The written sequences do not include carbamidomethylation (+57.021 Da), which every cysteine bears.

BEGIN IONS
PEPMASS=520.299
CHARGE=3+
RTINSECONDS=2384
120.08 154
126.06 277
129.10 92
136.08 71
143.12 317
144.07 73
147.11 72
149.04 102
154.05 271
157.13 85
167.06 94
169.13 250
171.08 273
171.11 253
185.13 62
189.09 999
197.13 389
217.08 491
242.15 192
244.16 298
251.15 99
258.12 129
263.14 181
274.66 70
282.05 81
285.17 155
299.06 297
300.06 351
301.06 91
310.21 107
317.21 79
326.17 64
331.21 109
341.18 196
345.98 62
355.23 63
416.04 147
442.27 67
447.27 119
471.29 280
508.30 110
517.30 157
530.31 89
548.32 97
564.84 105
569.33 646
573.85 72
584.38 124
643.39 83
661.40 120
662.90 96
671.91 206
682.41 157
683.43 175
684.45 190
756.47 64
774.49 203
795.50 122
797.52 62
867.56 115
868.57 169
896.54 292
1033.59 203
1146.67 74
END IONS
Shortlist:
- SEPVIHTLLPLS[Formyl]PK	0.90
Elemental formula: C72H119N17O21; Theoretical neutral mass: 1557.8766 Da; Matched intensity: 44%; Cleavages seen: 9 of 13; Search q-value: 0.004; Precursor neutral mass: 1557.875 Da
Fragment matches:
y1+	147.11
y2+	244.16
y5+	569.33
y5++	285.17
y6+	682.41
y7+	795.50
y8+	896.54
y9+	1033.59
y9++	517.30
y10++	573.85
y12++	671.91
b2+	217.08
y1-H2O+	129.10
y3-H2O+	341.18
y9-H2O++	508.30
y10-H2O++	564.84
y12-H2O++	662.90
a2+	189.09
int PVI	310.21
int EPV	326.17
int PVIH	447.27
int PVIHT	548.32
int PVIHTL	661.40

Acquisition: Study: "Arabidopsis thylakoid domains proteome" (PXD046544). Source species: Arabidopsis thaliana. Sample conditions: strain: Col-0; genotype: wild type; material: thylakoid stroma lamellae fraction. Enzyme: trypsin. Which instrument and fragmentation? Q Exactive and HCD.